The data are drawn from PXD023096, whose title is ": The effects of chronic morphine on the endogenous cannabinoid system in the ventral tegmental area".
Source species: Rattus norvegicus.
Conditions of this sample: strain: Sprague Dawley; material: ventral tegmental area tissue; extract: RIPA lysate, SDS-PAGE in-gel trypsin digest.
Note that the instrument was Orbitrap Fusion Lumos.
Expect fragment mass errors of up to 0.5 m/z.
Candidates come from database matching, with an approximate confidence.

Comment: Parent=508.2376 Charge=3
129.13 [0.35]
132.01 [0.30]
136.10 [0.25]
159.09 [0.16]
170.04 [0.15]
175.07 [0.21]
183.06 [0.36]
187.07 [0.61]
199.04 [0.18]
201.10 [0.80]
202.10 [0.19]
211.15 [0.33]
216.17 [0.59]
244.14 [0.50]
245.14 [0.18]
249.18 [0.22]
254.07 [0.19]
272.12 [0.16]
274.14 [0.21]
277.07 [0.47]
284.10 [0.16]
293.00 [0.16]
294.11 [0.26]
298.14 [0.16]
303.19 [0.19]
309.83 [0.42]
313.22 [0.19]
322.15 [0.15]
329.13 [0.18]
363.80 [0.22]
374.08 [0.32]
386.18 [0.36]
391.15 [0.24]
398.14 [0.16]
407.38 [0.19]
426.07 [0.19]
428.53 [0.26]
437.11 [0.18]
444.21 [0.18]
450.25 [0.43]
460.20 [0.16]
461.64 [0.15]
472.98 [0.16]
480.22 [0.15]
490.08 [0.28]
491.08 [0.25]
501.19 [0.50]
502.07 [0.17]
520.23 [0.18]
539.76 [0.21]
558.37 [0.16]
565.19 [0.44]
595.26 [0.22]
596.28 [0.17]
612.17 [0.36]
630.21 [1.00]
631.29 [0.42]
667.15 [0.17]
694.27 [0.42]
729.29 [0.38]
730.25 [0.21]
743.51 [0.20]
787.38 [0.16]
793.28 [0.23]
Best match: GWFEPLVEDM[Oxidation]QR
Assignment confidence: 0.99
Explained intensity: 20% | Protein's organism: Rattus norvegicus | Observed mass: 1521.691 Da | Order not fixed by the main ion series: G1-W2, P5-L6
Fragment annotation: [(159.09, "immonium W"), (175.07, "y1"), (216.17, "a2"), (244.14, "b2"), (303.19, "y2"), (391.15, "b3"), (450.25, "y3"), (520.23, "b4"), (565.19, "y4"), (694.27, "y5"), (793.28, "y6")]